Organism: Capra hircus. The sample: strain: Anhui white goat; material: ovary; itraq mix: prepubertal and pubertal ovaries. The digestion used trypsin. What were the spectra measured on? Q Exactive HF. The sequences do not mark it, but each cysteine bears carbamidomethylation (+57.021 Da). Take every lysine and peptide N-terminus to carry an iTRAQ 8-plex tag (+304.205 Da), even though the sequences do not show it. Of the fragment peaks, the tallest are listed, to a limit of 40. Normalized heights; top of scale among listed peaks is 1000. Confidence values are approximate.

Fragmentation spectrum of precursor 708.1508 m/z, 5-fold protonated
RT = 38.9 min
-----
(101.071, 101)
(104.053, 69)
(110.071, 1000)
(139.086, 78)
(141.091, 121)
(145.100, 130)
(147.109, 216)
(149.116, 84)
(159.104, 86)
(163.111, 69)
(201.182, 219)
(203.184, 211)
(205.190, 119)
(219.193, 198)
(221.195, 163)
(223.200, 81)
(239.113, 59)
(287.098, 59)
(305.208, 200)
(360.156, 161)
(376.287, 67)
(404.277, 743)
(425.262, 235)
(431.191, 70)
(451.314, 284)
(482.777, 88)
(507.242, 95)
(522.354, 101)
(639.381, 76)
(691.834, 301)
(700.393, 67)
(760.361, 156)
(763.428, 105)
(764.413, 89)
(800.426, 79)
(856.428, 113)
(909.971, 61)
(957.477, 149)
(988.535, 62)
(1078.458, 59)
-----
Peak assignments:
| m/z | ion |
|---|---|
| 101.07 | Q immonium |
| 104.05 | M immonium |
| 110.07 | H immonium |
| 239.11 | int HT |
| 360.16 | int PFD |
| 376.29 | a1 |
| 404.28 | b1 |
| 425.26 | y5^2+ |
| 431.19 | int PFDA |
| 451.31 | y1 |
| 482.78 | y6^2+ |
| 507.24 | y11^3+ |
| 691.83 | y10^2+ |
| 760.36 | y11^2+ |
| 763.43 | b4 |
| 764.41 | b12-H2O^2+ |
| 909.97 | b15^2+ |
| 988.54 | b7-H2O |
Candidate: VPFDAATLHTSTAMAAQHGMDDDGRGQK
Probability correct: 0.90
Calculated mass: 3535.7398 Da | Bonds covered: 8 of 27 | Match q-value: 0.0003 | Precursor neutral mass: 3535.718 Da | Stretches of unproven order: P2-D4, A5-A15, A16-Q17, G19-D22, G24-Q27